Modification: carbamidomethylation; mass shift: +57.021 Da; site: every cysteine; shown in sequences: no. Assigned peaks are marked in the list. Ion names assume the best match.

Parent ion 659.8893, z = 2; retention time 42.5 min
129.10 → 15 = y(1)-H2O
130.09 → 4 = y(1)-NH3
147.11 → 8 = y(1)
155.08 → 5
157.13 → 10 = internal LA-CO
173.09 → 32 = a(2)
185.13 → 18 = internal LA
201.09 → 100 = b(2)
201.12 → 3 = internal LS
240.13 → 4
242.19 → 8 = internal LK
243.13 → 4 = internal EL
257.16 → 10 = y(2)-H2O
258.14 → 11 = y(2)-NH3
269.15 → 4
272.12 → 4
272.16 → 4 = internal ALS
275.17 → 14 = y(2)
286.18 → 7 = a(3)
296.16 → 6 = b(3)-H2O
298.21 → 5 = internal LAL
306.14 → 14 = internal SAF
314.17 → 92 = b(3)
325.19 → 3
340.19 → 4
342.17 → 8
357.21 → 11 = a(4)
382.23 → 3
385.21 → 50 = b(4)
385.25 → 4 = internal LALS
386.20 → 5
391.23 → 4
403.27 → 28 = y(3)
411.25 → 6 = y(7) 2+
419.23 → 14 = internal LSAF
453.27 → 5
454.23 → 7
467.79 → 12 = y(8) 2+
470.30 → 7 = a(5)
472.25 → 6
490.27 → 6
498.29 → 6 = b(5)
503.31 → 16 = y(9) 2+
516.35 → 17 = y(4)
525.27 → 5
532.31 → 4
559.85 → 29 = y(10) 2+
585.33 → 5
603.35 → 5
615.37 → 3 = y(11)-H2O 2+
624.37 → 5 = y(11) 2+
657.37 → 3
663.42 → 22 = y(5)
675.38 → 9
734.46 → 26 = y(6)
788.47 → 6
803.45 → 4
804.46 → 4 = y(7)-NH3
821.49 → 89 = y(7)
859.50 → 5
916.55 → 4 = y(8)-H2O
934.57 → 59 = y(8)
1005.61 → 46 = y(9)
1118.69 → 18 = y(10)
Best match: AELALSAFLKQK
Assignment confidence: 99%
Formula: C61H103N15O17 | Precursor mass error: -1.2 ppm | Matched intensity: 88% | Neutral mass: 1317.764 Da

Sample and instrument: The sample: run type: standard. Ion dissociation was performed by HCD. The peptides are synthetic standards.